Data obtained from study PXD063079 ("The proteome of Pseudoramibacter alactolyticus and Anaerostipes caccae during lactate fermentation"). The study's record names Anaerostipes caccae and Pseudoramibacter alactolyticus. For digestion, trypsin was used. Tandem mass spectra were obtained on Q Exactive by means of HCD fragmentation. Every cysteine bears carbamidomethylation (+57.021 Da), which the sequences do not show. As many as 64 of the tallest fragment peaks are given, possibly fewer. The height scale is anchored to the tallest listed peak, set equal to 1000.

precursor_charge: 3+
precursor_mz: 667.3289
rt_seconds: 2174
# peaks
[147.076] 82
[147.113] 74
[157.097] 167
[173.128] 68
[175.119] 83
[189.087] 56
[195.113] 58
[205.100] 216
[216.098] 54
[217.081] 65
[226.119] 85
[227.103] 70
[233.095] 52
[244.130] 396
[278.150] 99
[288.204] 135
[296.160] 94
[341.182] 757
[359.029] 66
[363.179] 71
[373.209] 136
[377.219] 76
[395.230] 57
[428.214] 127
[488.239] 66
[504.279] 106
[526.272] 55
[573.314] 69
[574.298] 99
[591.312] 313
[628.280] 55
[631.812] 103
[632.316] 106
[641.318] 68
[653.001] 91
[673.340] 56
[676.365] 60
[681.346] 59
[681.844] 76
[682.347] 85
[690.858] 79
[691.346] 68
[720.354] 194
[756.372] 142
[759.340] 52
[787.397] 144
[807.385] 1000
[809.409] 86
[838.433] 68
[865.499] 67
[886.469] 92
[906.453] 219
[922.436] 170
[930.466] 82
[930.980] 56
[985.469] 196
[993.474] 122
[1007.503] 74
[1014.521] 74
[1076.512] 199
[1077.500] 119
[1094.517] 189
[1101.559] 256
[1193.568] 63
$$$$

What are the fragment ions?
ion	m/z
y1 +R	175.119
y2 +I	288.204
y4 +SE	504.279
y5 +S	591.312
y5²⁺	296.160
y6 +E	720.354
y7 +S	807.385
y8 +V	906.453
y9 +T	1007.503
b6	676.365
b8 +MD	922.436
b9 +A	993.474
b10 +T	1094.517
y4-NH3²⁺	244.130
b9-H2O²⁺	488.239
b10-H2O	1076.512
b10-NH3	1077.500
b12-H2O²⁺	631.812
internal SE-CO	189.087
internal TM-CO	205.100
internal SE	217.081
internal TM	233.095
b12-H2O²⁺ iso1	632.316

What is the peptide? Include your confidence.
KLGFETMDATVSESSEIR
Probability correct: 99%

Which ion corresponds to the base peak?
The peak at m/z 807.385 is assigned to y7, which represents the last 7 residues (SESSEIR), charge 1+.

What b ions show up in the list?
b6, b8, b9 and b10.

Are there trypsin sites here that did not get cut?
After K1; 1 in total.